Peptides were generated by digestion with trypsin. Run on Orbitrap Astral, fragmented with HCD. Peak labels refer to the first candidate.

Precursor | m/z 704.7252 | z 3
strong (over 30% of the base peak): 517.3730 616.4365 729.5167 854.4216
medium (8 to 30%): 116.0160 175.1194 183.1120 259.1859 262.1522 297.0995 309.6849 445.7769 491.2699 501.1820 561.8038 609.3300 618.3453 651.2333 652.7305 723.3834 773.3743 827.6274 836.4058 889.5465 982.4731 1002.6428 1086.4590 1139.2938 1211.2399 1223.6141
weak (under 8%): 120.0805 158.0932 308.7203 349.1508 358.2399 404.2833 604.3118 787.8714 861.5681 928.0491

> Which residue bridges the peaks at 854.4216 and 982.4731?
A gap of 128.0515 fits glutamine (Q), residue mass 128.0586.

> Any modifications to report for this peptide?
Yes, the peptide is modified: a TMTpro tag on the N-terminus and carbamidomethylation on C5.

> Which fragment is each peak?
616.4365,b3
729.5167,b4
854.4216,y7
517.3730,b2
723.3834,y6
889.5465,b5
836.4058,y7-H2O
609.3300,y5
262.1522,y2
1223.6141,y10
1002.6428,b6
175.1194,y1
982.4731,y8
158.0932,y1-NH3
120.0805,immonium F
349.1508,internal NSF
404.2833,b1

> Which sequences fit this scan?
- [TMTpro]-VLVLC[Carbamidomethyl]LQQMNSFLSR - 99%

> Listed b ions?
b1, b2, b3, b4, b5 and b6.

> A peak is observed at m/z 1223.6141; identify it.
m/z 1223.6141 represents y10, namely the last 10 residues (LQQMNSFLSR), charge 1+.

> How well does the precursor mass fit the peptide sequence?
Compared with the calculated m/z (704.7258), the error amounts to -0.9 ppm.

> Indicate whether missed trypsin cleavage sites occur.
No.